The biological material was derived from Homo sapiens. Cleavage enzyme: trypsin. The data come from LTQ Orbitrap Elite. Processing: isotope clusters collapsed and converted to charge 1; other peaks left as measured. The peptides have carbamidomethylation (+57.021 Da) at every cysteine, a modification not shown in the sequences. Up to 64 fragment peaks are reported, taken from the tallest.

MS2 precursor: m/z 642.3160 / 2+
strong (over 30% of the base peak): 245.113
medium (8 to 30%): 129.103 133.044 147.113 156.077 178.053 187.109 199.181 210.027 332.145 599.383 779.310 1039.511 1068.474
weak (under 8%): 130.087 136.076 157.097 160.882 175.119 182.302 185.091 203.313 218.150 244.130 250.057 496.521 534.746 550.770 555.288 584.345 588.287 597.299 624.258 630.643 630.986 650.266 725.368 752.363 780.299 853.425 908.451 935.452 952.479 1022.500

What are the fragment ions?
y2 (245.113), y3 (332.145), b2 (244.130), b6 (597.299), b7 (725.368), b8 (853.425), b9 (952.479), b10 (1039.511), y9-H2O (908.451), b9-NH3 (935.452), b10-NH3 (1022.500), internal SP-CO (157.097), internal SP (185.091), internal VS (187.109)

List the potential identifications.
DKNPAAQQVSPE 99%

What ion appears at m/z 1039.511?
Identity of m/z 1039.511: b10 - the first 10 residues (DKNPAAQQVS), charge 1+.

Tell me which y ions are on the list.
y2 and y3.

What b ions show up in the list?
b2, b6, b7, b8, b9 and b10.